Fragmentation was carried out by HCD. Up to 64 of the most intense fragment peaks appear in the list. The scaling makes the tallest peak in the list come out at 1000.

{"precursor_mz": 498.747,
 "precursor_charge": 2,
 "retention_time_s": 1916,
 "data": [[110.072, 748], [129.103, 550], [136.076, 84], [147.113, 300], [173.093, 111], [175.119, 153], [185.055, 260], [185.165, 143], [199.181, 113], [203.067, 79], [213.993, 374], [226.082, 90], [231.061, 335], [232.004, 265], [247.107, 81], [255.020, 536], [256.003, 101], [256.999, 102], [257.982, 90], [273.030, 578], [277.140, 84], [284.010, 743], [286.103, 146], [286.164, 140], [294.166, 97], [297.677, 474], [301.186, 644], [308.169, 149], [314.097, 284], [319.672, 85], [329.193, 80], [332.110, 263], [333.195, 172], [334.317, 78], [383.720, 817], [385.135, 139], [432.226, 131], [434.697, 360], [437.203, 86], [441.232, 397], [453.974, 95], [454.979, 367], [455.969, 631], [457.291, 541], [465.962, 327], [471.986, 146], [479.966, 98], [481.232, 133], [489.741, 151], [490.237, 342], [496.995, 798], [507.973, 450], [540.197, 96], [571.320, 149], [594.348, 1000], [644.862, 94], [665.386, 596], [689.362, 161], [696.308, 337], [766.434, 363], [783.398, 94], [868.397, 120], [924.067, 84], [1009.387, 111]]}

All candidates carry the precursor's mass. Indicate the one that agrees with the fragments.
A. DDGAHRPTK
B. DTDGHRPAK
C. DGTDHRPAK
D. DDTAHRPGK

Best fit: D
The b and y ion matches total 5 for A, 5 for B, 2 for C and 13 for D.

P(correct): 99%
Peak annotations: 147.11 y1 | 301.19 y3 | 457.29 y4 | 594.35 y5 | 297.68 y5 2+ | 665.39 y6 | 333.20 y6 2+ | 766.43 y7 | 383.72 y7 2+ | 441.23 y8 2+ | 231.06 b2 | 332.11 b3 | 696.31 b6 | 129.10 y1-H2O | 432.23 y8-H2O 2+ | 314.10 b3-H2O | 385.14 b4-H2O | 203.07 a2 | 489.74 p-H2O 2+ | 490.24 p-NH3 2+ | 173.09 internal TA | 294.17 internal HR | 110.07 H immonium